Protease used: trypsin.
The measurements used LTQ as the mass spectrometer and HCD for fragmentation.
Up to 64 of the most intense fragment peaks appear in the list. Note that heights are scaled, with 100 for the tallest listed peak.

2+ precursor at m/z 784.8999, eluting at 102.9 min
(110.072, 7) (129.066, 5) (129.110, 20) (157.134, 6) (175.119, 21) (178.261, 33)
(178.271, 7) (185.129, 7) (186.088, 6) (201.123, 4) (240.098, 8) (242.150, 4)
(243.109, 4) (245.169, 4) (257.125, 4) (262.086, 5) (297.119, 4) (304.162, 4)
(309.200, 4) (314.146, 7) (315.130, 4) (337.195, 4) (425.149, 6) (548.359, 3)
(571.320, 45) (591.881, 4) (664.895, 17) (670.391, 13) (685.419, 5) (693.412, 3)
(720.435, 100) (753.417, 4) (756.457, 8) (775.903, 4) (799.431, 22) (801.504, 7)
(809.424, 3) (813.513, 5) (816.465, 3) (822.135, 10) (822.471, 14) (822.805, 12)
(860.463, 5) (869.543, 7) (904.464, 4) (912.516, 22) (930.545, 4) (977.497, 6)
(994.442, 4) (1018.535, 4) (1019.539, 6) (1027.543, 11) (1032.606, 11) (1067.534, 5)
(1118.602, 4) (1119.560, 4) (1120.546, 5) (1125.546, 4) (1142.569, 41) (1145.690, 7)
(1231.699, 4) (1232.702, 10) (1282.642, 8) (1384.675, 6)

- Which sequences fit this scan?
  - LAGGQN[Deamidated]DIEVPAVER - very high, 99%

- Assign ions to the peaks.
  157.134 a2, 175.119 y1, 185.129 b2, 186.088 int. AGG, 242.150 b3, 243.109 int. GGQ, 304.162 y2, 314.146 int. AGGQ, 571.320 y5, 670.391 y6, 775.903 p-H2O^2, 799.431 y7, 912.516 y8, 1027.543 y9, 1125.546 y10-NH3, 1142.569 y10, 1384.675 y13

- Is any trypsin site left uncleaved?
  Zero missed sites.

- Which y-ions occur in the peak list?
  y1, y2, y5, y6, y7, y8, y9, y10 and y13.

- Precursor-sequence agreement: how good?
  theoretical_mz=784.8994; error=+0.7 ppm.

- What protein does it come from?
  Methyl-accepting chemotaxis protein (mcpU, Q2KBR3), residues 227 to 241.